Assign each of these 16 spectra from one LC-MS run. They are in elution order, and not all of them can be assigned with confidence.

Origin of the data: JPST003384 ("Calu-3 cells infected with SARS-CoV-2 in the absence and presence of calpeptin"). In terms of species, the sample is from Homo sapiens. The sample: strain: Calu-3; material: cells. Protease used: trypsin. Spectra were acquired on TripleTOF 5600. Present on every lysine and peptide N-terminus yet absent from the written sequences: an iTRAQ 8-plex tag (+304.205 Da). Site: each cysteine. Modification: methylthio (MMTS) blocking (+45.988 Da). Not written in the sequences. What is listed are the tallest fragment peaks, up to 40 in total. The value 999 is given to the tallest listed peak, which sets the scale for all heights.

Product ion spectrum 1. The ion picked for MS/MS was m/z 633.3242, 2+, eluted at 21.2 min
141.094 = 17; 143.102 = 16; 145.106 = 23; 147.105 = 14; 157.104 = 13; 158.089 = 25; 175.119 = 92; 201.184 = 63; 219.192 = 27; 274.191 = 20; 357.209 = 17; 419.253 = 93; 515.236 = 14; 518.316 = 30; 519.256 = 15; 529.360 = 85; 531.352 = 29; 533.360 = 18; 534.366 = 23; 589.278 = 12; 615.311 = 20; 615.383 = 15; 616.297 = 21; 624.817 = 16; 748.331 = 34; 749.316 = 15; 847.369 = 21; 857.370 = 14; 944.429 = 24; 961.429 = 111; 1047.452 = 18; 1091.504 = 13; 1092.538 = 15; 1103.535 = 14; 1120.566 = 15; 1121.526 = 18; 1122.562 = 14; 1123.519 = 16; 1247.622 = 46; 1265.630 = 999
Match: NVDTNQDR, 90%
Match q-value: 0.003
Fragment matches:
mz,ion
175.119,y1
419.253,b1
518.316,b2
624.817,parent-17^2+
748.331,y6

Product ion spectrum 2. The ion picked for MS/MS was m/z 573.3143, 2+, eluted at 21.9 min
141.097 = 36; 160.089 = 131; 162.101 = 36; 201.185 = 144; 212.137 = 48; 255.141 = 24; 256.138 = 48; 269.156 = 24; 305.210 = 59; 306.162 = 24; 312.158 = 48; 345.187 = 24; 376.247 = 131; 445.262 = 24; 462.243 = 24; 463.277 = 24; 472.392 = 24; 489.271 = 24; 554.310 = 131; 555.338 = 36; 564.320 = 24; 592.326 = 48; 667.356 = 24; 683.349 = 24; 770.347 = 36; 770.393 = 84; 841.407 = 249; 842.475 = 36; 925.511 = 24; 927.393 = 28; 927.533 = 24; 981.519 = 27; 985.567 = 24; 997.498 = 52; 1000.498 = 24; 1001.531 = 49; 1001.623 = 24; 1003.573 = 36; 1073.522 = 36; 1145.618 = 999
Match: ASEPAGGPR, 90%
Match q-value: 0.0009
Fragment matches:
mz,ion
255.141,y2-17
376.247,b1
463.277,b2
554.310,y6
564.320,parent-18^2+
592.326,b3
683.349,y7
770.393,y8
1145.618,parent

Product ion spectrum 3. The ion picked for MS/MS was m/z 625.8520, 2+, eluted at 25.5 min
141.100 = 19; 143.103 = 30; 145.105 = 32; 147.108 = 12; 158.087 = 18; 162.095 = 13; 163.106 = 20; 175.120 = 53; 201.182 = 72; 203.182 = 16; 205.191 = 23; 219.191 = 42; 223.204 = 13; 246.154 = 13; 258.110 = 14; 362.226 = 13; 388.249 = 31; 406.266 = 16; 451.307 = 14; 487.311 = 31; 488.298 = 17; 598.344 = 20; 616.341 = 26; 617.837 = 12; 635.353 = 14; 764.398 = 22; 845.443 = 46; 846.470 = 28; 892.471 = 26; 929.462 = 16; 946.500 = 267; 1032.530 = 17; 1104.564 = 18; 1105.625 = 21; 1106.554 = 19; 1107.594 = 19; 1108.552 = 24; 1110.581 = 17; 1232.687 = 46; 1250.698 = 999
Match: TTQEQLAR, 90%
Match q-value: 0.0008
Fragment matches:
mz,ion
175.120,y1
246.154,y2
406.266,b1
616.341,y5
764.398,b4
845.443,y7
892.471,b5
1250.698,parent

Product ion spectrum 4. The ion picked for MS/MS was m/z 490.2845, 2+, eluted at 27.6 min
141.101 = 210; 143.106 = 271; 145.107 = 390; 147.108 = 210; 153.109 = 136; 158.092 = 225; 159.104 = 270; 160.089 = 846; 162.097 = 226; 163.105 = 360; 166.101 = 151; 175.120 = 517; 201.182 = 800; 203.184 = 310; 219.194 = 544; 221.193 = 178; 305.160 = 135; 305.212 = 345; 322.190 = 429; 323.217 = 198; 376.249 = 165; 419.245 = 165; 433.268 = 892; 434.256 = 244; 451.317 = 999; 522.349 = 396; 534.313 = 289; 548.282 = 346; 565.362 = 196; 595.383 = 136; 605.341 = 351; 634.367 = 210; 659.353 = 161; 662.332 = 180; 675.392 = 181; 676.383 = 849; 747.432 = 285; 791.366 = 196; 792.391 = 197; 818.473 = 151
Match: AGFAGPR, 45%; or AASAAQR via the M+1 peak, 5%; or something else, 50%
Different peptides fit this precursor.
Fragment matches (first sequence):
mz,ion
158.092,y1-17
175.120,y1
305.212,whole tag
376.249,b1
433.268,b2

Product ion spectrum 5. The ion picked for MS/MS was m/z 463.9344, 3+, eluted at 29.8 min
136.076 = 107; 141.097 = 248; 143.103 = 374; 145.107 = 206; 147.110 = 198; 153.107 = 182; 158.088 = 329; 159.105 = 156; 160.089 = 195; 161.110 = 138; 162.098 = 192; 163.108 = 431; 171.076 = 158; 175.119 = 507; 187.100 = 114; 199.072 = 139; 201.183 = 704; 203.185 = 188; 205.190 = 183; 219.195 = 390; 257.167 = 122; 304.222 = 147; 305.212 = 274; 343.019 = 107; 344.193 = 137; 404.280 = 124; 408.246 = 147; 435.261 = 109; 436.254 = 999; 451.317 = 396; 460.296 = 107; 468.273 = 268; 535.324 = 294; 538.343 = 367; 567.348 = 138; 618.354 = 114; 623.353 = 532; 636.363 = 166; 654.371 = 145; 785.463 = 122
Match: MVTSESK, 98%
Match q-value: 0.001
Fragment matches:
mz,ion
305.212,whole tag
436.254,b1
451.317,y1
535.324,b2
538.343,y2
618.354,b3-18
636.363,b3

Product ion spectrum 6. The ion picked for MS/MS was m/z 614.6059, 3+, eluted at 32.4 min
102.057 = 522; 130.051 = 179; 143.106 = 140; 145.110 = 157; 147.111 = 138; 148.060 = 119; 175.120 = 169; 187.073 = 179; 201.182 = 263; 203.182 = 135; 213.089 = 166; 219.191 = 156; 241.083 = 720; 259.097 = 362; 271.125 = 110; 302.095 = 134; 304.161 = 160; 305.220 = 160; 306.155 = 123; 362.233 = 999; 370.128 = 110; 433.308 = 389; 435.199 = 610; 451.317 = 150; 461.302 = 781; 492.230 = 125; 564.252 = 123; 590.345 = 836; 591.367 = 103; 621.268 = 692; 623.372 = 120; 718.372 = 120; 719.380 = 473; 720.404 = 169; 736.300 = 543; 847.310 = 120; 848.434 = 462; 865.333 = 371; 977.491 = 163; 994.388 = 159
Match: GVEEEEEDGEMRE, 99%
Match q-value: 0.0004
Fragment matches:
mz,ion
130.051,y1-18
148.060,y1
187.073,internal GE
304.161,y2
362.233,b1
433.308,a2
435.199,y3
461.302,b2
564.252,y4
590.345,b3
621.268,y5
719.380,b4
736.300,y6
847.310,y7-18
848.434,b5
865.333,y7
977.491,b6
994.388,y8

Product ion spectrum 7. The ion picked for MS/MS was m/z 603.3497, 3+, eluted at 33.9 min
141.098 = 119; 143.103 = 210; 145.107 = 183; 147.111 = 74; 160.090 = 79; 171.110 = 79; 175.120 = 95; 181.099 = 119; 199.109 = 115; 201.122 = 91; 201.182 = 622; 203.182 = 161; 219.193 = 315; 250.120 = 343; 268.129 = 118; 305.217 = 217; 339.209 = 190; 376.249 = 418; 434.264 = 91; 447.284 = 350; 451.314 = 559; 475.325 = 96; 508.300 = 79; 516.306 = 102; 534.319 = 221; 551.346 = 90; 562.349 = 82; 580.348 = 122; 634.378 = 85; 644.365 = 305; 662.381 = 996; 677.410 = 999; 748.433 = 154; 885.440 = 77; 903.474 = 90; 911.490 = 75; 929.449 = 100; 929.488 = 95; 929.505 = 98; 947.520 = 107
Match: AASQPTSLAPEK, 99%
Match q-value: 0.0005
Fragment matches:
mz,ion
199.109,internal PT
201.122,internal SL
339.209,y3^2+
376.249,b1
447.284,b2
451.314,y1
516.306,b3-18
534.319,b3
562.349,y2-18
634.378,a4
644.365,b4-18
662.381,b4
677.410,y3
929.505,b7-18
947.520,b7

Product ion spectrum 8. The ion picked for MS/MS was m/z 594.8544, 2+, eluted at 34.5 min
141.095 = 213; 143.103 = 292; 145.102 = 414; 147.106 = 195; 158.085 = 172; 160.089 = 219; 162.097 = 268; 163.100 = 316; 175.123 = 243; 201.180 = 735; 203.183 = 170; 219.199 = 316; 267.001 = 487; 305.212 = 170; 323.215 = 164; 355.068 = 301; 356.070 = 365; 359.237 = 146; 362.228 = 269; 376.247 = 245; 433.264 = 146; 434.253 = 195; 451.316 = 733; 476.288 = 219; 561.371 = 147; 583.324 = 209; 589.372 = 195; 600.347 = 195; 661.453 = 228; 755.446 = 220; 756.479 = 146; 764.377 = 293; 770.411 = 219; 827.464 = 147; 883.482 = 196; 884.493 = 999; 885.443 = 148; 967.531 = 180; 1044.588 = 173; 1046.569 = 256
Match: GNIPTLNR, 90%
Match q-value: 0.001
Fragment matches:
mz,ion
305.212,whole tag
362.228,b1
561.371,a3
583.324,y5-17
589.372,b3
600.347,y5
827.464,y7

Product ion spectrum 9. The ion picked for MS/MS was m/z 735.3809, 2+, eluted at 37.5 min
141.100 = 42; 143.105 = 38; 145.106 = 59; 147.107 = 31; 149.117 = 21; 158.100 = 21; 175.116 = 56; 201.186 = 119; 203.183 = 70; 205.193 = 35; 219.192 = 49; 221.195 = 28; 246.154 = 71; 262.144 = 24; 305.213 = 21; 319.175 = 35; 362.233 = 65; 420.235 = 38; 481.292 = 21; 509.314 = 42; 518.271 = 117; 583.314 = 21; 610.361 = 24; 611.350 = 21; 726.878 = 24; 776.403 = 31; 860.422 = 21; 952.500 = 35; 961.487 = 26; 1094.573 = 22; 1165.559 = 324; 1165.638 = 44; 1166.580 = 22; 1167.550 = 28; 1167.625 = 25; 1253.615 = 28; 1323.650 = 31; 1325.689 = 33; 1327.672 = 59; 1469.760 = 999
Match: GFTLNDAANSR, 90%
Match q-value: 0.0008
Fragment matches:
mz,ion
175.116,y1
305.213,whole tag
362.233,b1
518.271,y5
610.361,b3
726.878,parent-17^2+
860.422,y8
952.500,b6
961.487,y9
1094.573,b8
1469.760,parent

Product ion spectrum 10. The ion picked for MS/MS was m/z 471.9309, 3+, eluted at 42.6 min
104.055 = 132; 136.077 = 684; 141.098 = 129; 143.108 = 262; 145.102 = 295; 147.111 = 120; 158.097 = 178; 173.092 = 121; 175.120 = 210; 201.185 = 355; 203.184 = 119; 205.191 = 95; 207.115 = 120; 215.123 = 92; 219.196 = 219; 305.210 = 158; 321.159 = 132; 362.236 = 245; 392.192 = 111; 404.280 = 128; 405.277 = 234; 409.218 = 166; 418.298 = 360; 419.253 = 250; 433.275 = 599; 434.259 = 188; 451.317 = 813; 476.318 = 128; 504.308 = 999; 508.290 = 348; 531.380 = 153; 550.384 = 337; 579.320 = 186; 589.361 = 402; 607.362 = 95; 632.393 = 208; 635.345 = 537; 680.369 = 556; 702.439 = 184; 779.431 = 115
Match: GAAMVTAVAYR, 99%
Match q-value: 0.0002
Fragment matches:
mz,ion
104.055,immonium M
136.077,immonium Y
173.092,internal TA
175.120,y1
305.210,whole tag
321.159,y2-17
362.236,b1
392.192,y3-17
405.277,a2
409.218,y3
433.275,b2
476.318,a3
504.308,b3
508.290,y4
579.320,y5
635.345,b4
680.369,y6
779.431,y7

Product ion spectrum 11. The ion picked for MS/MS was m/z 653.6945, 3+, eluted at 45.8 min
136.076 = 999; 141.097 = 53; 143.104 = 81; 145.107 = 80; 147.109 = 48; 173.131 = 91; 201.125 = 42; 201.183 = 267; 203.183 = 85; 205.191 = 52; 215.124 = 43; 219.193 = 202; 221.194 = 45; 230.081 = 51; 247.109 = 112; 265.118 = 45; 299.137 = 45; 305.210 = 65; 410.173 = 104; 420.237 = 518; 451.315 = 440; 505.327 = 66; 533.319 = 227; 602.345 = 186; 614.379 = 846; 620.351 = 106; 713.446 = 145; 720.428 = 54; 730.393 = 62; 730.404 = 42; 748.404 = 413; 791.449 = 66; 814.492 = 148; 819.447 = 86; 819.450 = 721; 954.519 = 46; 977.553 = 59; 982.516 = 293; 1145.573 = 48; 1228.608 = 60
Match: DISQAYYTVYK, 99%
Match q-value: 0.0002
Fragment matches:
mz,ion
136.076,immonium Y
247.109,internal YT-18
265.118,internal YT
305.210,whole tag
420.237,b1
451.315,y1
505.327,a2
533.319,b2
602.345,b3-18
614.379,y2
620.351,b3
713.446,y3
730.404,b4-18
748.404,b4
791.449,a5
814.492,y4
819.450,b5
954.519,a6
977.553,y5
982.516,b6
1145.573,b7
1228.608,b8-18

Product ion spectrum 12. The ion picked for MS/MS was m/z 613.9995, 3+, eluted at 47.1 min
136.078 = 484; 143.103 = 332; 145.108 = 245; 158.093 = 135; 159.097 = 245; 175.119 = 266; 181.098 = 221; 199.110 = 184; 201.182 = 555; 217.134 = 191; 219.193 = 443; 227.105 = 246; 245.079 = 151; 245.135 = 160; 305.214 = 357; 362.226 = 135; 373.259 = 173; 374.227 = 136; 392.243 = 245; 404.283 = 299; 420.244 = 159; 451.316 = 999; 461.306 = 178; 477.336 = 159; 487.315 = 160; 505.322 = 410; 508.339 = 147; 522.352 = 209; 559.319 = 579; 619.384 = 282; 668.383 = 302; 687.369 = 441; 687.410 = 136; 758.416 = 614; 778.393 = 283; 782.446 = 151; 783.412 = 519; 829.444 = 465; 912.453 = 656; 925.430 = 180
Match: SLYDEVAAQGEVVR, 99%
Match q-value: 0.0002
Fragment matches:
mz,ion
136.078,immonium Y
158.093,y1-17
175.119,y1
373.259,y3
392.243,b1
477.336,a2
487.315,b2-18
505.322,b2
559.319,y5
668.383,b3
687.369,y6
758.416,y7
783.412,b4
829.444,y8
912.453,b5

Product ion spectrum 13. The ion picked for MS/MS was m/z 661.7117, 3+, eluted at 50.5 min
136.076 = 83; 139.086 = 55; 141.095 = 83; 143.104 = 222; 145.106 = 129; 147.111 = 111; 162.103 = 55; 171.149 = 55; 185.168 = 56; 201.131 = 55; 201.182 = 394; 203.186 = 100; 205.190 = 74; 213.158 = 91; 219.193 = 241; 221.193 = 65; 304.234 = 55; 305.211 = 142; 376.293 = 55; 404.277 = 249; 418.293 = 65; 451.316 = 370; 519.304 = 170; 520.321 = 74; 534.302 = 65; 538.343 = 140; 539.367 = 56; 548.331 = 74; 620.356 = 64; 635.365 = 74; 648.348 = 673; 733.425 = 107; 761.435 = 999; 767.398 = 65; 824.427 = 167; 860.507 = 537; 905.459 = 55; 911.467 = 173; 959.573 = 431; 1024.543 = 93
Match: VDEIVVLSGDNSK, 99%
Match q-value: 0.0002
Fragment matches:
mz,ion
213.158,internal IV
305.211,whole tag
376.293,a1
404.277,b1
451.316,y1
519.304,b2
538.343,y2
620.356,a3
635.365,y3-17
648.348,b3
761.435,b4
824.427,y5
860.507,b5
911.467,y6
959.573,b6
1024.543,y7

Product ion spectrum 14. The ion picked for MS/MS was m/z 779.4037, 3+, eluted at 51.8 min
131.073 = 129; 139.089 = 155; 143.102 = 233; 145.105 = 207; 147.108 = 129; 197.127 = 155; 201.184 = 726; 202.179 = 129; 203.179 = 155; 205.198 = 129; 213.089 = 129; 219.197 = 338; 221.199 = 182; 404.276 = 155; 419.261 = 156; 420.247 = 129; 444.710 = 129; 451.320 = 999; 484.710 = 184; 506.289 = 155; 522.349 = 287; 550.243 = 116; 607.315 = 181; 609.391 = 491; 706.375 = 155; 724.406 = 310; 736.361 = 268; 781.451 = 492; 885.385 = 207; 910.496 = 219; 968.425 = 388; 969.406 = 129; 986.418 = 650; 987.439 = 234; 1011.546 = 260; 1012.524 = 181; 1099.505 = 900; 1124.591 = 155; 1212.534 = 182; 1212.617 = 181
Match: NSTECTLILTEGDSAK, 99%
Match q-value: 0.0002
Fragment matches:
mz,ion
419.261,b1
451.320,y1
506.289,b2
522.349,y2
609.391,y3
724.406,y4
781.451,y5
885.385,b5
910.496,y6
968.425,b6-18
969.406,b6-17
986.418,b6
1011.546,y7
1099.505,b7
1124.591,y8

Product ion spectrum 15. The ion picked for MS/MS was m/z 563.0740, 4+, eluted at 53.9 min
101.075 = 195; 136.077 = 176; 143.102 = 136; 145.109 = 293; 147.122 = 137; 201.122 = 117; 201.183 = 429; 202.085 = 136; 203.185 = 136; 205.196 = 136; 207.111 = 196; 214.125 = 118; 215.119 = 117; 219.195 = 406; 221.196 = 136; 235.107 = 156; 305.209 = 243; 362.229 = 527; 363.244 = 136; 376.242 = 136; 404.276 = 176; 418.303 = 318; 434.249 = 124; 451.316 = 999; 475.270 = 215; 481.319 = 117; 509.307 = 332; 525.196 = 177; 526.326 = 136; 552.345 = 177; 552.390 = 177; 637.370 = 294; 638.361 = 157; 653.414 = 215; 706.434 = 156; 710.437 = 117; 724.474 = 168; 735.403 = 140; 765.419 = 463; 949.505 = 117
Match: GFQQISFVNSIATTK, 90%
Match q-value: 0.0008
Fragment matches:
mz,ion
362.229,b1
451.316,y1
509.307,b2
637.370,b3
653.414,y3
706.434,y4-18
765.419,b4

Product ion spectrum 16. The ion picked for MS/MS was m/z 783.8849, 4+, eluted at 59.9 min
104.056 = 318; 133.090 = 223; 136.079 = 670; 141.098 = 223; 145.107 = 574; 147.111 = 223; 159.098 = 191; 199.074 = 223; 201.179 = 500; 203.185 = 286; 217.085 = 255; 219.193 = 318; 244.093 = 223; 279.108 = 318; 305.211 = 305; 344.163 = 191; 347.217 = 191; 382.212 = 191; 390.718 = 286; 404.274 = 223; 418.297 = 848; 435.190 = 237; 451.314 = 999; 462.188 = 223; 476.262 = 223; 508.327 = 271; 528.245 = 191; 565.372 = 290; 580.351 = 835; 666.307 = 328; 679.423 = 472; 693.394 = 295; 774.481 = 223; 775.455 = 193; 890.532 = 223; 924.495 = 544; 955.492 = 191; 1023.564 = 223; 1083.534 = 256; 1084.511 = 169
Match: IM[Oxidation]QSSSEVGYDAMAGDFVNMVEK, 85%; or something else, 15%
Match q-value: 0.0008
Fragment matches:
mz,ion
244.093,internal AGD
305.211,whole tag
418.297,b1
451.314,y1
580.351,y2
679.423,y3
693.394,b3
924.495,y5
1023.564,y6
1083.534,b7